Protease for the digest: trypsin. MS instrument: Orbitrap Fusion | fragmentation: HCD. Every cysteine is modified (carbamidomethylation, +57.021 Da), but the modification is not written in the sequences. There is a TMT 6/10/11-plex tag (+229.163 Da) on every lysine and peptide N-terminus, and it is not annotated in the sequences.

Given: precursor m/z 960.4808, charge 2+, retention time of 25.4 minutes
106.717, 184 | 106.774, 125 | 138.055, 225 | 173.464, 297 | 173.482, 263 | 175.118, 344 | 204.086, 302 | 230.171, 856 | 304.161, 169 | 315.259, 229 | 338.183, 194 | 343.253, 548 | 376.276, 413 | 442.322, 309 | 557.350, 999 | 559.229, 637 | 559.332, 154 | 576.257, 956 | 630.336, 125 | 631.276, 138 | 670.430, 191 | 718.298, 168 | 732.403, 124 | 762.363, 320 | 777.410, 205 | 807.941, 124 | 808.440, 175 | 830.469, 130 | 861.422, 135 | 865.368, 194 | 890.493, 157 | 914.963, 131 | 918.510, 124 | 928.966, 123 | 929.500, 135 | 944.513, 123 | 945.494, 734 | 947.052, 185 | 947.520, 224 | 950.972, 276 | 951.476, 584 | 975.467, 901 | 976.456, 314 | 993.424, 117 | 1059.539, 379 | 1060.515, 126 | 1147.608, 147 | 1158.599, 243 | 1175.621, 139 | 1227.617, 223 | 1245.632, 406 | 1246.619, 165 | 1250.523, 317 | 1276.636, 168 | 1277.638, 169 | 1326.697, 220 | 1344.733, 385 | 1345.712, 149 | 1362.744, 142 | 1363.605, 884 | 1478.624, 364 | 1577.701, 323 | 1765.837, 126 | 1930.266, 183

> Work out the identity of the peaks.
- y1, 175.118
- whole tag, 230.171
- a1, 315.259
- b1, 343.253
- b2, 442.322
- b3, 557.350
- y5-NH3, 559.229
- y5, 576.257
- b4, 670.430
- y7, 762.363
- b5, 830.469
- y8, 861.422
- b6, 945.494
- precursor-H2O++, 951.476
- y9, 975.467
- b7, 1059.539
- b8, 1158.599
- b9-H2O, 1227.617
- b9, 1245.632
- y11, 1250.523
- b10-H2O, 1326.697
- y12, 1363.605
- y13, 1478.624
- y14, 1577.701

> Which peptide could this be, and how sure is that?
1) LVDLCDNVSVPGSCR (very strong)

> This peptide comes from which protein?
Pherophorin domain-containing protein (CHLRE_17g710300v5, A0A2K3CPL3), residues 182 to 196.